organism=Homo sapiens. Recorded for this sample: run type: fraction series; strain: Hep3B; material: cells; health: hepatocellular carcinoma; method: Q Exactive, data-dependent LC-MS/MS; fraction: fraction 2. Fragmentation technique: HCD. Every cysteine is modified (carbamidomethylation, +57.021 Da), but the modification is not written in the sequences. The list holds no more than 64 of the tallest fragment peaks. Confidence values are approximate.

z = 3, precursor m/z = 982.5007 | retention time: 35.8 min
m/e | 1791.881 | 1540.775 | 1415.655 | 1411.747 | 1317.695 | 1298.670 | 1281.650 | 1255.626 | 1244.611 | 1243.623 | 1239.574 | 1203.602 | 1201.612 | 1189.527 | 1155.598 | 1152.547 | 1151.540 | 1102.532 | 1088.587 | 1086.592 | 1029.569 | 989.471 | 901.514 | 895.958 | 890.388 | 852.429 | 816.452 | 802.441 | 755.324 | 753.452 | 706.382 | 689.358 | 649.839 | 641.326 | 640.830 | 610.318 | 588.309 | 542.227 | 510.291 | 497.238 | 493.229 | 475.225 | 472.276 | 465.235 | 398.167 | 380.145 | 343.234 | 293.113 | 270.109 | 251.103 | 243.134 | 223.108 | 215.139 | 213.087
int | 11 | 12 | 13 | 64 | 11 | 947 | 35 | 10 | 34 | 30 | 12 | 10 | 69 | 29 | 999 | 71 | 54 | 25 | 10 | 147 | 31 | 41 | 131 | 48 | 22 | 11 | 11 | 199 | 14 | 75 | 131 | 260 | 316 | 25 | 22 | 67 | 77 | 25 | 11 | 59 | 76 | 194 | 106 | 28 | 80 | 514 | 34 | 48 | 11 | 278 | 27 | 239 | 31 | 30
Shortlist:
- [Carbamyl]-VRAAASSSPERSYELPDGQVITIGNER 0.90
PTMs: carbamylation on the N-terminus
Elemental formula: C123H201N39O45
Calculated monoisotopic mass: 2944.4639 Da
Mass error: +5.6 ppm
Backbone bonds with an ion: 12 of 26
Protein match: Beta-actin-like protein 2 (ACTBL2, Q562R1)
Protein's organism: Homo sapiens
Order taken from the database: V1-R11, Y13-E14, G24-R27
What each peak is: 475.225 -> y4, 588.309 -> y5, 689.358 -> y6, 802.441 -> y7, 901.514 -> y8, 1029.569 -> y9, 1086.592 -> y10, 1201.612 -> y11, 1298.670 -> y12, 649.839 -> y12^2, 1411.747 -> y13, 706.382 -> y13^2, 852.429 -> y15^2, 895.958 -> y16^2, 1155.598 -> b11, 1281.650 -> y12-NH3, 640.830 -> y12-H2O^2, 641.326 -> y12-NH3^2, 1244.611 -> y23-NH3^2, 1255.626 -> b24-H2O^2, 213.087 -> int PD, 215.139 -> int IT, 223.108 -> int SY-CO, 243.134 -> int EL, 251.103 -> int SY, 270.109 -> int PDG, 293.113 -> int YE, 380.145 -> int SYE, 398.167 -> int PDGQ, 493.229 -> int SYEL, 497.238 -> int PDGQV, 610.318 -> int PDGQVI